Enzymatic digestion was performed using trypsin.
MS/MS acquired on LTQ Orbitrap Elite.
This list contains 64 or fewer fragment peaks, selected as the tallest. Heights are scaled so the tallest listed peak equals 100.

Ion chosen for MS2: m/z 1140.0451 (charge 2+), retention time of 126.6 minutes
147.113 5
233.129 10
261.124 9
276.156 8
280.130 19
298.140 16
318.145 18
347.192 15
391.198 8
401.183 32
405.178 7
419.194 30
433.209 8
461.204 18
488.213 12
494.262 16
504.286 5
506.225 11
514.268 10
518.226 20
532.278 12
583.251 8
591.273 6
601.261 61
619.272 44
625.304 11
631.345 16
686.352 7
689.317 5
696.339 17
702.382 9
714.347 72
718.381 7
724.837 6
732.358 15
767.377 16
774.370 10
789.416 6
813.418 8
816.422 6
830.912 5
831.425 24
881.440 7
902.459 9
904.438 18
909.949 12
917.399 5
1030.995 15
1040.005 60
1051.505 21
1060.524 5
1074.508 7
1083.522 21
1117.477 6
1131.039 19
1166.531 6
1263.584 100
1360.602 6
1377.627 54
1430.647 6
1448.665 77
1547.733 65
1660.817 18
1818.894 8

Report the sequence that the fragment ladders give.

The 2+ precursor ion, m/z 1140.0451, has neutral mass 2278.076 Da.

y series, C-terminal residue first, counted from water plus a proton (19.018):
y1 147.113: +128.095 = K
y2 276.156: +129.043 = E
y3 347.192: +71.036 = A
y4 494.262: +147.070 = F
y5 625.304: +131.042 = M
y6 696.339: +71.035 = A
y7 767.377: +71.038 = A
y8 904.438: +137.061 = H
y9 1051.505: +147.067 = F
y10 1166.531: +115.026 = D
y11 1263.584: +97.053 = P
y12 1377.627: +114.043 = N
y13 1448.665: +71.038 = A
y14 1547.733: +99.068 = V
y15 1660.817: +113.084 = L/I
y17 1818.894: +158.077 = a gap, perhaps A + S, or G + T
Difference between MH+ and the last y ion: 460.19 = a gap, not read here

b ions: N-terminus first, starting mass one proton (1.007):
b? 298.140: +297.133 = a gap, not read here
b? 461.204: +163.064 = Y
b? 518.226: +57.022 = G
b? 619.272: +101.046 = T
b? 732.358: +113.086 = L/I
b? 831.425: +99.067 = V
b? 902.459: +71.034 = A

The steps fix [297.133 Da]YGTLVANPDFHAAMFAEK, where a mass stands for residues that they leave open. I and L are not distinguished.

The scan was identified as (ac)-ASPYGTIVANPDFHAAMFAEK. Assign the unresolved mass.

Gap 297.133 -> (ac)-ASP (297.132)
Peptide mass: 2278.073 Da (calculated).

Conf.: 99%
Peaks accounted for:
ion	m/z
y(1)+	147.11
y(2)+	276.16
y(3)+	347.19
y(4)+	494.26
y(5)+	625.30
y(6)+	696.34
y(7)+	767.38
y(8)+	904.44
y(9)+	1051.51
y(10)+	1166.53
y(11)+	1263.58
y(12)+	1377.63
y(12)++	689.32
y(13)+	1448.67
y(13)++	724.84
y(14)+	1547.73
y(14)++	774.37
y(15)+	1660.82
y(15)++	830.91
y(16)++	881.44
y(17)+	1818.89
y(17)++	909.95
y(19)++	1040.01
y(20)++	1083.52
b(3)+	298.14
b(4)+	461.20
b(5)+	518.23
b(6)+	619.27
b(7)+	732.36
b(8)+	831.43
b(9)+	902.46
y(12)-NH3+	1360.60
y(13)-H2O+	1430.65
y(19)-H2O++	1031.00
y(20)-H2O++	1074.51
b(3)-H2O+	280.13
b(6)-H2O+	601.26
b(7)-H2O+	714.35
b(8)-H2O+	813.42
a(4)+	433.21
parent-H2O++	1131.04
int. PY-CO	233.13
int. PY	261.12
int. PYG	318.15
int. SPYG	405.18
int. PYGT	419.19
int. PYGTI	532.28
int. PYGTIV	631.35